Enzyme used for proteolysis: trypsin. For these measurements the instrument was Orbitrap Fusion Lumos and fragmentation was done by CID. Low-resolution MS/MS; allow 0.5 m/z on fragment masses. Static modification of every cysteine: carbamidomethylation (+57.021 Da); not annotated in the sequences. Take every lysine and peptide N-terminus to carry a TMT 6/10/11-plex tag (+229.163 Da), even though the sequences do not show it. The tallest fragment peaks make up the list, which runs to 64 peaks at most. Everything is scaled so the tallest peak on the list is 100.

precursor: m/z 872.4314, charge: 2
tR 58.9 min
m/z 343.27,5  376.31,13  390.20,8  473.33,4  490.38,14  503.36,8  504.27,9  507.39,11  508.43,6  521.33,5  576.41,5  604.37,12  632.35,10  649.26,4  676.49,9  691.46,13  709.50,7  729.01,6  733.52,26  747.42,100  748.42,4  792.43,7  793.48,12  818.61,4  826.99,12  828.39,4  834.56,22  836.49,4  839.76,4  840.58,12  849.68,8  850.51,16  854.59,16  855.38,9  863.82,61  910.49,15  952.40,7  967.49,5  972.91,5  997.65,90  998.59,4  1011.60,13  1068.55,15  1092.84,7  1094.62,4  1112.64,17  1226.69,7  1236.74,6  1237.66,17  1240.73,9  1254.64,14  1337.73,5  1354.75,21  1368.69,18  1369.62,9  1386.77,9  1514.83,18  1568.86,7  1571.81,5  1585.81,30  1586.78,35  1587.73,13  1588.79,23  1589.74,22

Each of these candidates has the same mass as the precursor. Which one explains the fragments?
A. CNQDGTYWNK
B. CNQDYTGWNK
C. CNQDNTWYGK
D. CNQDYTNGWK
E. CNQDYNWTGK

Answer B: CNQDYTGWNK.

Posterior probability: 0.99
Assignments: 376.31 y1+, 490.38 y2+, 676.49 y3+, 733.52 y4+, 834.56 y5+, 997.65 y6+, 1112.64 y7+, 1240.73 y8+, 1354.75 y9+, 390.20 b1+, 504.27 b2+, 632.35 b3+, 747.42 b4+, 910.49 b5+, 1011.60 b6+, 1068.55 b7+, 1254.64 b8+, 1368.69 b9+, 473.33 y2-NH3+, 1094.62 y7-H2O+, 1337.73 y9-NH3+, 1236.74 b8-H2O+, 1237.66 b8-NH3+, 604.37 a3+, 1226.69 a8+, 863.82 precursor-H2O++, 748.42 b4+ iso1, 998.59 y6+ iso1, 1369.62 b9+ iso1